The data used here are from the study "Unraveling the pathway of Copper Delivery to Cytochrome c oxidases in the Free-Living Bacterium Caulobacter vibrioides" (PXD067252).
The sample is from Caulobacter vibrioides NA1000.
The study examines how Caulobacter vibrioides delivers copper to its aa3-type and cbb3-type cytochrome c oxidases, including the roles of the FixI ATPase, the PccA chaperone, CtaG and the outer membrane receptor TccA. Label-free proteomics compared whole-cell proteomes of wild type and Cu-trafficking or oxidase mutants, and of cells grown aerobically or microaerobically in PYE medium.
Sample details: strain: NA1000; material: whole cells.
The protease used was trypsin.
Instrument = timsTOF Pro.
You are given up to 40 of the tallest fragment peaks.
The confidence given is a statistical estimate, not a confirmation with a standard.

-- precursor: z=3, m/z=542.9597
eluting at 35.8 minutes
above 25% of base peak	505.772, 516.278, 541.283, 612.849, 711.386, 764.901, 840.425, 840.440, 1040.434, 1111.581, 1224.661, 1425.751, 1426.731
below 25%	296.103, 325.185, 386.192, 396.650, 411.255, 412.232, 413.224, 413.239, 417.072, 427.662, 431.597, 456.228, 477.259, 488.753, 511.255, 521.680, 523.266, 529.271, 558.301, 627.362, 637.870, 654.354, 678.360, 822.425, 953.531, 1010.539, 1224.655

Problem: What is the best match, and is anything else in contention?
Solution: VTAMLTGIEGLQTHR
Certainty: very high, 99%

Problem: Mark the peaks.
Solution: y3 = 413.224 | y4 = 541.283 | y6 = 711.386 | y7 = 840.425 | y8 = 953.531 | y8^2 = 477.259 | y9 = 1010.539 | y9^2 = 505.772 | y10 = 1111.581 | y11 = 1224.661 | y11^2 = 612.849 | y12^2 = 678.360 | y13 = 1426.731 | b5 = 516.278 | y4-H2O = 523.266 | y7-H2O = 822.425 | internal IEGL = 413.239

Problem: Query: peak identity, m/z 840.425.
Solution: It is y7 at m/z 840.425: the last 7 residues (EGLQTHR), charge 1+.

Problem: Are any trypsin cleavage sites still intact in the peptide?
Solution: There are none.

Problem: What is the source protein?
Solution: LytR/AlgR-family transcriptional regulator (CCNA_03131, A0A0H3CCC8), residues 203 to 217.

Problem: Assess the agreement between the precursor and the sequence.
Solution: The theoretical value, m/z 542.9593, yields a relative error of +0.8 ppm.